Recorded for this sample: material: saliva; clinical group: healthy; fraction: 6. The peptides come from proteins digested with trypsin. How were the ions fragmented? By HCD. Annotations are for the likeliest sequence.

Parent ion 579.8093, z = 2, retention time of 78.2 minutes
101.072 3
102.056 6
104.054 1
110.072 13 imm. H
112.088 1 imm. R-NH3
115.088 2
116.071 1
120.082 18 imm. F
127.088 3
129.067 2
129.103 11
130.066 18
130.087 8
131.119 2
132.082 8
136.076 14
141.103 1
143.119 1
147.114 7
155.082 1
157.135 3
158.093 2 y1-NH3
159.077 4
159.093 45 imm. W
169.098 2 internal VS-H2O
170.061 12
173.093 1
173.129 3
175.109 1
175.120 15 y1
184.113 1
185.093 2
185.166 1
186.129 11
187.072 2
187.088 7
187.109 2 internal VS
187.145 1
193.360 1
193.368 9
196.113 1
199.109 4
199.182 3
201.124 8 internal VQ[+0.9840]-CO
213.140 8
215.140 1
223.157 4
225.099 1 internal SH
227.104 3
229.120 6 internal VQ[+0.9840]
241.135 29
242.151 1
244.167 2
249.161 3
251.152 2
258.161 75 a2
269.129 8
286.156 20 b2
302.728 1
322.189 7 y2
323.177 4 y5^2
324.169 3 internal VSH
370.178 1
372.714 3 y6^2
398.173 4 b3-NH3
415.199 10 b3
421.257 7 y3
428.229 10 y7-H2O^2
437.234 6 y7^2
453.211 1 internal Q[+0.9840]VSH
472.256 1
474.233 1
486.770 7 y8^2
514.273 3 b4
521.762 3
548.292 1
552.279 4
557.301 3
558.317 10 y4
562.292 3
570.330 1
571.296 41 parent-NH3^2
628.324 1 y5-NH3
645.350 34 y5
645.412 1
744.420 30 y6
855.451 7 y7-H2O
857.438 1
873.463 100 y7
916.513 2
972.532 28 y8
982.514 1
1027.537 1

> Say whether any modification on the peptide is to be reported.
Yes. Modification list: deamidation on Q3.

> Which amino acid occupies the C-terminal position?
R, arginine.

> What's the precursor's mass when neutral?
Take the m/z, subtract 1.00728, multiply what remains by 2, and you get 1157.604 Da.

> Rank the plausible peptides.
WVQ[+0.9840]VSHVFR
Confidence in the match: 99%
Could also be: n/a

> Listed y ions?
y1, y2, y3, y4, y5, y6, y7 and y8.

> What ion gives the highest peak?
Assignment for m/z 873.463: y7, i.e. the last 7 residues (QVSHVFR), charge 1+.